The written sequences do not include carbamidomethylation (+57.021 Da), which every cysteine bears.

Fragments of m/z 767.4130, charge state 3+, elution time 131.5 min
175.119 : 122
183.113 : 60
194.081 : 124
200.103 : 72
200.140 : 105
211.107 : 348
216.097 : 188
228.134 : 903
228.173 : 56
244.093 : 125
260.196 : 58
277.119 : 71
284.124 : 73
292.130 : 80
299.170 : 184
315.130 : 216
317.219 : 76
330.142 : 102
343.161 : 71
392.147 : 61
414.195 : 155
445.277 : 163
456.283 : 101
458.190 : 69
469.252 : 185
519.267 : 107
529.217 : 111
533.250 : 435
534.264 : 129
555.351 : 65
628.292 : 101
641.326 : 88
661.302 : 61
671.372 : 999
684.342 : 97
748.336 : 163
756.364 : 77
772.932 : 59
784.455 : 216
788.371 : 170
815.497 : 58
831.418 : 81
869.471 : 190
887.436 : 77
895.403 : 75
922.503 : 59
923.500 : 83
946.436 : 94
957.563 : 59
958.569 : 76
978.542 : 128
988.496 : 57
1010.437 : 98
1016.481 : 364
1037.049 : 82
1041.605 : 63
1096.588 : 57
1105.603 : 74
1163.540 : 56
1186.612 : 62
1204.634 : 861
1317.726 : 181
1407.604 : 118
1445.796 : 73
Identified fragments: 260.20 -> y2, 317.22 -> y3, 445.28 -> y5, 671.37 -> y7, 784.46 -> y8, 978.54 -> y10, 1204.63 -> y12, 1317.73 -> y13, 1445.80 -> y14, 772.93 -> y15 2+, 1037.05 -> y20 2+, 228.13 -> b2, 299.17 -> b3, 414.20 -> b4, 641.33 -> b6, 756.36 -> b7, 1096.59 -> b10, 1186.61 -> y12-H2O, 211.11 -> b2-NH3, 200.14 -> a2, 200.10 -> int(QA), 216.10 -> int(DQ-CO), 244.09 -> int(DQ), 284.12 -> int(PEG), 315.13 -> int(QAD), 343.16 -> int(DQV), 456.28 -> int(DVKL), 458.19 -> int(DQVD), 534.26 -> int(PEGHL)
Likeliest peptide: VQADQVDVKLPEGHLPEGAGLK, 99%
Modifications: none
Chemical formula: C101H166N28O33
Error: -0.0 ppm
Share of listed intensity explained: 61%
From protein: Protein AHNAK2 (AHNAK2, Q8IVF2)
Protein's organism: Homo sapiens
Order not shown by the fragments: V1-Q2, Q5-V6, P11-E12, G13-H14, P16-E17, G18-A19, L21-K22

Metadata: The sample was sourced from Homo sapiens. Sample conditions: material: cell line; strain: OVKATE. Cleaved with trypsin. Fragmentation by HCD.